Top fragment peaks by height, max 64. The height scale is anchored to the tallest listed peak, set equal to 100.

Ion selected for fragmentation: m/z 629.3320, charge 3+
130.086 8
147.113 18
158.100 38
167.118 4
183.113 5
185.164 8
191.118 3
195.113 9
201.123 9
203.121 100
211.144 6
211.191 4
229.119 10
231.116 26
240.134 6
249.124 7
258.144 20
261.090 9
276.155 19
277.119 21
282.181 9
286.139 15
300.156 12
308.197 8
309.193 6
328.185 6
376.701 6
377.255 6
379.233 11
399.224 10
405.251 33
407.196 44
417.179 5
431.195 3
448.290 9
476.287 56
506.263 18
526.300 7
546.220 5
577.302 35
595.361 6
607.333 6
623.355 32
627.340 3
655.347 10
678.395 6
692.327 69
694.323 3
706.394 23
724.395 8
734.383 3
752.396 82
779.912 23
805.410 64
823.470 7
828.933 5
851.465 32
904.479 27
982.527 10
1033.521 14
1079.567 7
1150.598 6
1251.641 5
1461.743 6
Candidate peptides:
1) MVPPPLAFEVLDAVMEK - almost certain, 99%
Calculated monoisotopic mass: 1884.9729 Da | Error: +0.7 ppm | Share of listed intensity explained: 73% | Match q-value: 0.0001 | Neutral mass: 1884.974 Da | Stretches of unproven order: M1-V2, P4-A7
What each peak is: y1 (147.113) | y2 (276.155) | y3 (407.196) | y4 (506.263) | y5 (577.302) | y6 (692.327) | y7 (805.410) | y8 (904.479) | y9 (1033.521) | y14²⁺ (779.912) | b2 (231.116) | b7 (706.394) | y1-NH3 (130.086) | y2-H2O (258.144) | a2 (203.121) | int(PP-CO) (167.118) | int(PP) (195.113) | int(EV-CO) (201.123) | int(PL) (211.144) | int(EV) (229.119) | int(FE-CO) (249.124) | int(ME) (261.090) | int(FE) (277.119) | int(PLA) (282.181) | int(DAV) (286.139) | int(LDA) (300.156) | int(PPL) (308.197) | int(VLD) (328.185) | int(PPLA) (379.233) | int(VLDA) (399.224) | int(PPPL) (405.251) | int(DAVM) (417.179) | int(AVME) (431.195) | int(PPPLA) (476.287) | int(PPLAF) (526.300) | int(PPPLAF) (623.355) | int(PPLAFE) (655.347)

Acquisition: Recorded for this sample: organism: human gut metagenome; material: feces; clinical group: healthy; extract: protein fraction from sequential DNA/RNA/protein extraction, in-gel tryptic digest. The sample was digested using trypsin. Recorded on Q Exactive HF.